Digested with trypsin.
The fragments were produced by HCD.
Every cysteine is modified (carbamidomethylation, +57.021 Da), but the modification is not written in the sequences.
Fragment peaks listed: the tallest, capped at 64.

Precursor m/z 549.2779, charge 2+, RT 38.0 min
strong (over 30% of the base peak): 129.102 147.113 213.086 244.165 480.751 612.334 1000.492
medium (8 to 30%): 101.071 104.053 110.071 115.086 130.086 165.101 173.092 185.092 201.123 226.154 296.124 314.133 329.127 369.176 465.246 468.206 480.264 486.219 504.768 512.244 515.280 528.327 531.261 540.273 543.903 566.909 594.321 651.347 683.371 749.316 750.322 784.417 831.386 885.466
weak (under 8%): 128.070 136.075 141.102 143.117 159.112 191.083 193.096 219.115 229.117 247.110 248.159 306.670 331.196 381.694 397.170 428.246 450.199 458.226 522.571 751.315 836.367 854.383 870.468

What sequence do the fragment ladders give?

The precursor at m/z 549.2779 with charge 2+ has a neutral mass of 1096.541 Da.

y series, C-terminal residue first, counted from water plus a proton (19.018):
y1 147.113: +128.095 = K
y2 244.165: +97.052 = P
y3 331.196: +87.031 = S
y5 515.280: +184.084 = a gap that may be P + S (this step gives no order)
y6 612.334: +97.054 = P
y7 683.371: +71.037 = A
y8 784.417: +101.046 = T
y9 885.466: +101.049 = T
y10 1000.492: +115.026 = D
MH+ - last y ion: 97.06 = P

b-ion series, N-terminus onward, starting at 1.007 (a proton):
b2 213.086: +212.079 = a gap that may be D + P (this step gives no order)
b3 314.133: +101.047 = T
b5 486.219: +172.086 = a gap that may be A + T (this step gives no order)
b 854.383: +368.164 = a gap of unknown composition
Delta (MH+ - H2O - last b): 225.15 = a gap that may be K + P (this step gives no order)

Combined: PDTTAP<gap 184.084>SPK. These steps give only the mass of each gap.

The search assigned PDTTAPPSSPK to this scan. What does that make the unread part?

The gap of 184.084 is PS, calculated 184.085.
Total: 1096.540 Da calculated, 1096.541 Da from the precursor.

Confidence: 99%
Identified fragments: {"y1-18": 129.102, "y1-17": 130.086, "y1": 147.113, "internal TA": 173.092, "a2": 185.092, "b2": 213.086, "y2-18": 226.154, "y2": 244.165, "b3-18": 296.124, "y6^2+": 306.670, "b3": 314.133, "y3": 331.196, "internal PPSS": 369.176, "b4-18": 397.170, "a5": 458.226, "b5-18": 468.206, "b5": 486.219, "y5": 515.280, "prec-18^2+": 540.273, "y6-18": 594.321, "y6": 612.334, "y7": 683.371, "y8": 784.417, "b9": 854.383, "y9": 885.466, "y10": 1000.492}